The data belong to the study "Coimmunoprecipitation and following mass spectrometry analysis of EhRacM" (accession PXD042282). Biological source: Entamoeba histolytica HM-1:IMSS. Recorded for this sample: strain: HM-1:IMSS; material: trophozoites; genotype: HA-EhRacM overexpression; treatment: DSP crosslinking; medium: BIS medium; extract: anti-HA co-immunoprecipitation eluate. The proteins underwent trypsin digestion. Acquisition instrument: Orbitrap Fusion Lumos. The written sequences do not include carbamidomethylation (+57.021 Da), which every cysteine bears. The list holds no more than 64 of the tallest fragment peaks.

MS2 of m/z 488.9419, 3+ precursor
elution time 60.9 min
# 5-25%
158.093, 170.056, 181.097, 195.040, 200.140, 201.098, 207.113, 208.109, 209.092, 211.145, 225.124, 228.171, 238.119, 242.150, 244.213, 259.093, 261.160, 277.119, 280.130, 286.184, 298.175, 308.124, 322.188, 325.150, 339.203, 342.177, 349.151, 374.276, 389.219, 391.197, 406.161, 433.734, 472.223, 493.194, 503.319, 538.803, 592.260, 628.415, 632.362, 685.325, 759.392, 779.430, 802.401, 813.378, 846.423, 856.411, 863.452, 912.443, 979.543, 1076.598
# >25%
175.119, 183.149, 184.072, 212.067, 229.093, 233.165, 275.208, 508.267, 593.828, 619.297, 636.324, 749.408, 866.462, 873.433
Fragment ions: a2 (233.165), b2 (261.160), y2 (275.208), internal-PIS (298.175), internal-IQP (339.203), y3 (374.276), b3 (389.219), internal-FEE (406.161), y7²⁺ (433.734), internal-SFEE (493.194), y4 (503.319), y9²⁺ (538.803), y10-H2O²⁺ (593.828), y5 (632.362), y6 (779.430), y7 (866.462), y8 (979.543), y9 (1076.598)
Proposed sequence: FIQPISFEEVKK [0.99]
Formula: C70H109N15O19; Monoisotopic mass: 1463.8024 Da; Mass error: +1.0 ppm; Matched intensity: 32%; Bond coverage: 9 of 11; Protein: Haloacid dehalogenase-like hydrolase (EHI_151930, C4LSN2)
Probably co-isolated: NNLQWFR [z=2] - y1 (175.119), b2 (229.093), y2 (322.188), b3 (342.177), y3 (508.267), y4 (636.324), y5 (749.408), y6 (863.452)